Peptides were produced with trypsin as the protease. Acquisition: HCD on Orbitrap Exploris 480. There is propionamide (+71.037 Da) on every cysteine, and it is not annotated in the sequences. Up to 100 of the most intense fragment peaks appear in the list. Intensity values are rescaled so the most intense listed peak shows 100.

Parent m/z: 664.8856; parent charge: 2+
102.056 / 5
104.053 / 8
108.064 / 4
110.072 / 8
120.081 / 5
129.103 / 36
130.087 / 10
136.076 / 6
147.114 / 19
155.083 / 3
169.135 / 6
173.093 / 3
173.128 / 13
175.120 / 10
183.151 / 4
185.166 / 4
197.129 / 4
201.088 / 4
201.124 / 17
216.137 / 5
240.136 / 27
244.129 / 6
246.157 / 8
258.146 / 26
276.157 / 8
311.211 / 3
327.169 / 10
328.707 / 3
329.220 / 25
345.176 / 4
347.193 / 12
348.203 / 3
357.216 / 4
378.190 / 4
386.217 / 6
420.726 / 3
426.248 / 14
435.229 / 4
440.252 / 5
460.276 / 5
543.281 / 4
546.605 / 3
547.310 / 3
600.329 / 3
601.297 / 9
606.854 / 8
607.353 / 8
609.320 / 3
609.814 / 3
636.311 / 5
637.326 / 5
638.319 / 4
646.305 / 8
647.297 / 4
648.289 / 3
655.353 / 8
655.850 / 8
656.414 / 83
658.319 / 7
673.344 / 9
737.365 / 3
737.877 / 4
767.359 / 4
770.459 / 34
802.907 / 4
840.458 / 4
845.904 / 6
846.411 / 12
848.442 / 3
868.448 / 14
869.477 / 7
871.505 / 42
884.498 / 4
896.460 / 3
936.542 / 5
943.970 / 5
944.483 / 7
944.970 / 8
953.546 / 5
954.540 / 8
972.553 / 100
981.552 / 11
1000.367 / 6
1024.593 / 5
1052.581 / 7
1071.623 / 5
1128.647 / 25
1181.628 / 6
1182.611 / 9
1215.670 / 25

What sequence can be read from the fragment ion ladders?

The neutral mass calculated from the precursor m/z 664.8856 and charge 2+ is 1327.757 Da.

y ladder as read from the C-terminus, with water plus a proton (19.018) as the base:
y1 175.120: +156.102 = R
y2 246.157: +71.037 = A
y? 656.414: +410.257 = a gap that this step does not resolve
y? 770.459: +114.045 = N
y? 871.505: +101.046 = T
y? 972.553: +101.048 = T
y? 1071.623: +99.070 = V
y? 1128.647: +57.024 = G
y? 1215.670: +87.023 = S
Last y ion to MH+: 113.09 = L/I

b series, N-terminal end first, starting from the mass of a proton (1.007):
b2 201.124: +200.117 = a gap that could be L/I + S, or T + V
b3 258.146: +57.022 = G
b4 357.216: +99.070 = V

Partial sequence: LSGVTTN(410.257 Da)AR. Read L as L or I.

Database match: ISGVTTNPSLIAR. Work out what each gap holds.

The gap of 410.257 is PSLI, calculated 410.253.
Its calculated mass is 1327.746 Da, and the precursor gives 1327.757.

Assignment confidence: 0.99
Peak assignments: {"173.128": "a2", "175.120": "y1", "201.124": "b2", "240.136": "b3-H2O", "244.129": "int. SGV", "246.157": "y2", "258.146": "b3", "328.707": "y6++", "329.220": "a4", "345.176": "int. SGVT", "357.216": "b4", "440.252": "b5-H2O", "655.353": "b7-H2O", "656.414": "y6", "770.459": "y7", "871.505": "y8", "954.540": "y9-H2O", "972.553": "y9", "1071.623": "y10", "1128.647": "y11", "1215.670": "y12"}